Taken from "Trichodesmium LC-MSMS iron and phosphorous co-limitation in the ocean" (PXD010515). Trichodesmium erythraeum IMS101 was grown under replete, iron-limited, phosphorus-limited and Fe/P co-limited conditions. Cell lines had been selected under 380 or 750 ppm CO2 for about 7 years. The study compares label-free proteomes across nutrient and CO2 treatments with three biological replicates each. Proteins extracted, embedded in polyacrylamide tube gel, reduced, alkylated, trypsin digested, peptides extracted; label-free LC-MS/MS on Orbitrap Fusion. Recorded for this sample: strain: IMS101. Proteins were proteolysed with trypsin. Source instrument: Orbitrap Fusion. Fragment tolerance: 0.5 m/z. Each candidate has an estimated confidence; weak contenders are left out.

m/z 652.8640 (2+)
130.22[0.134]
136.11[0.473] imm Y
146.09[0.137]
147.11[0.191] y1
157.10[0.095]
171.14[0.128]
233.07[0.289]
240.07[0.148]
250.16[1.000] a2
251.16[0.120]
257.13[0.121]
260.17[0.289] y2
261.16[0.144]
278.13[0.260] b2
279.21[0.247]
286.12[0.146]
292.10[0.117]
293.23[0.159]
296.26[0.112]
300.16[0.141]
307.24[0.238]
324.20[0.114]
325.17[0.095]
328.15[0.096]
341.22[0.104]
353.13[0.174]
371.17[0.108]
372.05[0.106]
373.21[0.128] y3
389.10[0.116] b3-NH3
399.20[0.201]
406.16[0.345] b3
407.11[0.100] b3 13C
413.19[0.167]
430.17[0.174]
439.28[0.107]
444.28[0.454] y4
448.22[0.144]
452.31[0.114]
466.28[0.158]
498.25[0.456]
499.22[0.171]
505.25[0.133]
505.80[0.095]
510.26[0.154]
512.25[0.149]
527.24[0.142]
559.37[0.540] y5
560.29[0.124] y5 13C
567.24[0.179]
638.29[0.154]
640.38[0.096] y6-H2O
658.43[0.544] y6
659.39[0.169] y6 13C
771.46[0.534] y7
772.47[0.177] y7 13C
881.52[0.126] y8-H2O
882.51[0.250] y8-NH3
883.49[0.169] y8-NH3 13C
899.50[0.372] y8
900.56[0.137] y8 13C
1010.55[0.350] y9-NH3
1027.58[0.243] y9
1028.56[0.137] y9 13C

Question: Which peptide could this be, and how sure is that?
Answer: NYQQLVDALLK
ID confidence: confident, 99%

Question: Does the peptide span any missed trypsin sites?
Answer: Missed sites: 0.

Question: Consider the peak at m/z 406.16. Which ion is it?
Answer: Ion b3 is the peak at m/z 406.16: the first 3 residues (NYQ), charge 1+.

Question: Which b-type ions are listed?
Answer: b2 and b3.